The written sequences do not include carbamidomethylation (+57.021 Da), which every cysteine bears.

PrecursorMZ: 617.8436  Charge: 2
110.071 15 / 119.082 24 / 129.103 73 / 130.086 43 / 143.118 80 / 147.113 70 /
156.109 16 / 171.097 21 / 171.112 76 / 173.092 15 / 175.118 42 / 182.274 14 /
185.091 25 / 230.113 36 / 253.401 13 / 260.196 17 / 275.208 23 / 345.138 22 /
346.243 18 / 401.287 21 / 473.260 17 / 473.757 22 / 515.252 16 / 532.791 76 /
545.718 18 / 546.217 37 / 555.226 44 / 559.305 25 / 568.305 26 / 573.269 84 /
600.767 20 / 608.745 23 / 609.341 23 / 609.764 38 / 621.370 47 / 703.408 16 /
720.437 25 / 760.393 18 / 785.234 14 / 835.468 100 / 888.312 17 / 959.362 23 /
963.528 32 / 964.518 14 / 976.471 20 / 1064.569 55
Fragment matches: 147.113: y1 +K | 275.208: y2 +K | 346.243: y3 +A | 621.370: y5 +FQ | 720.437: y6 +V | 835.468: y7 +D | 963.528: y8 +Q | 1064.569: y9 +T | 532.791: y9(2+) | 568.305: y10(2+) +A | 171.112: b2 +VA | 515.252: b5 +TQD | 129.103: y1-18 | 130.086: y1-17 | 703.408: y6-17 | 473.260: y8-18(2+) | 473.757: y8-17(2+) | 559.305: y10-18(2+) | 143.118: a2 | 173.092: int(AT) | 230.113: int(TQ) | 345.138: int(TQD)
Likeliest peptide: VATQDVFQAKK
Reliability: very strong
Modifications: none | Molecular formula: C55H91N15O17 | Bonds covered: 9 of 10 | From protein: Aconitate hydratase (BATR1942_07030, A0ABM5LX00) | Protein positions: 6-16 | Precursor neutral mass: 1233.673 Da

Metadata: The sample was obtained from Bacillus atrophaeus ATCC 9372. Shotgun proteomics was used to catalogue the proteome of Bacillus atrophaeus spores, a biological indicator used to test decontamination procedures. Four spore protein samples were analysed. Conditions of this sample: strain: ATCC 9372; material: spores; extract: SDS-PAGE single band, trypsin digest. Digestion enzyme: trypsin. Instrument: Q Exactive HF.